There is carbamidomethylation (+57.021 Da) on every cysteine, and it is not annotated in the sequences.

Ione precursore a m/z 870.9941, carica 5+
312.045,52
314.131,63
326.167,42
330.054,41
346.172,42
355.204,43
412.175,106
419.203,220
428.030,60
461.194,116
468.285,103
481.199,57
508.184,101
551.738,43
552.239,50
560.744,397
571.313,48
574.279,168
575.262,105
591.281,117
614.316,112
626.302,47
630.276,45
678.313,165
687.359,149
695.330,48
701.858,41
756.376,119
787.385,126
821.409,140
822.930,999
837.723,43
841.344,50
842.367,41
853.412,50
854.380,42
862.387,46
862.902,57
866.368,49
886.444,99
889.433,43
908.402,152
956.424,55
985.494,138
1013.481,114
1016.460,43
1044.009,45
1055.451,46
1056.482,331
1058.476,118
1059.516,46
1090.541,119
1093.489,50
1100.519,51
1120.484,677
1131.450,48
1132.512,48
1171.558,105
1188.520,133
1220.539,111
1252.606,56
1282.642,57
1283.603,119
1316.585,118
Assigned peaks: 1120.48: y10; 560.74: y10²⁺; 1056.48: y10-CH4SO; 419.20: y3; 574.28: b5; 678.31: y6; 908.40: y8; 687.36: b6; 1188.52: b11-H3PO4; 756.38: b7-H3PO4; 1316.59: y12; 591.28: y5; 461.19: b4; 614.32: y6-CH4SO; 412.18: int PGQE; 314.13: int ESP; 1252.61: y12-CH4SO; 552.24: y10-NH3²⁺; 551.74: y10-H2O²⁺; 355.20: y3-CH4SO
Sequence: SPFEIIS(+79.97)PPAS(+79.97)PPEMTGQRVPSAPGQESPVPDTESTAPM(+15.99)R
Confidence: 0.45
Alternative assignments: SPFEIIS(+79.97)PPASPPEMTGQRVPSAPGQES(+79.97)PVPDTESTAPM(+15.99)R (prob. 0.20); SPFEIISPPAS(+79.97)PPEMTGQRVPSAPGQES(+79.97)PVPDTESTAPM(+15.99)R (prob. 0.10); SPFEIIS(+79.97)PPASPPEMTGQRVPS(+79.97)APGQESPVPDTESTAPM(+15.99)R (prob. 0.05)
The site of the modification is ambiguous.

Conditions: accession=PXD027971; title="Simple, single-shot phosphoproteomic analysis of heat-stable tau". Species in the dataset: Macaca mulatta and Rattus norvegicus. The protease used was trypsin. Measured on Q Exactive.